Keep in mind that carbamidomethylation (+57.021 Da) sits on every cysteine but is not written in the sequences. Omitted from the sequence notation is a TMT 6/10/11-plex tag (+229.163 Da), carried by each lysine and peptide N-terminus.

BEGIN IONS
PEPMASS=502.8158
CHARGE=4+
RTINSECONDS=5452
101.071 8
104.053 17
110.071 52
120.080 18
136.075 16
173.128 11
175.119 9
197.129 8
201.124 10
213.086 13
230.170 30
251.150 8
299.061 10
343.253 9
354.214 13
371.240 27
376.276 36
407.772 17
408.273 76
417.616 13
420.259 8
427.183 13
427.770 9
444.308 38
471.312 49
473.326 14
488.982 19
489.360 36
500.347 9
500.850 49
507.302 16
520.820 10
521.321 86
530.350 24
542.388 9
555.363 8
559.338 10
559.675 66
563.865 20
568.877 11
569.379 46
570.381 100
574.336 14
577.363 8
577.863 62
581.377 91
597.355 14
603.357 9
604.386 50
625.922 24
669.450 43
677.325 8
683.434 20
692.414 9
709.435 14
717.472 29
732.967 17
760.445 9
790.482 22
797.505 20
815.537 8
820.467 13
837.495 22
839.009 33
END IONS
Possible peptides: {"KLDPELHLDIK": "99%"}
Mods: only the fixed ones
Theoretical neutral mass: 2007.2337 Da
Mass error: +0.2 ppm
Explained intensity: 32%
Backbone bonds with an ion: 7 of 10
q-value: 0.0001
Measured neutral mass: 2007.234 Da
Explained peaks: b5^2 (521.321) | b3^2 (408.273) | b6^2 (577.863) | Imm-H (110.071) | y3 (604.386) | y1 (376.276) | y2 (489.360) | intact tag (230.170) | y4 (717.472) | b9^3 (507.302) | y8^2 (597.355) | y5^2 (427.770) | b9^2 (760.445) | b3 (815.537)

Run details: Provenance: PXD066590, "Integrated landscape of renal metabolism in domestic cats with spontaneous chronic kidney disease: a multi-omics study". The sample was obtained from Felis catus. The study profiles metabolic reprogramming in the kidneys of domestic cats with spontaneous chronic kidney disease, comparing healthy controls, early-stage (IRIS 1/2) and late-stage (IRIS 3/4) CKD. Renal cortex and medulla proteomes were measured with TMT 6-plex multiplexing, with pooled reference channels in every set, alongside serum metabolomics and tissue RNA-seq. Sample conditions: material: kidney medulla. Peptides were produced with trypsin as the protease. Instrument for these spectra: Orbitrap Fusion Lumos.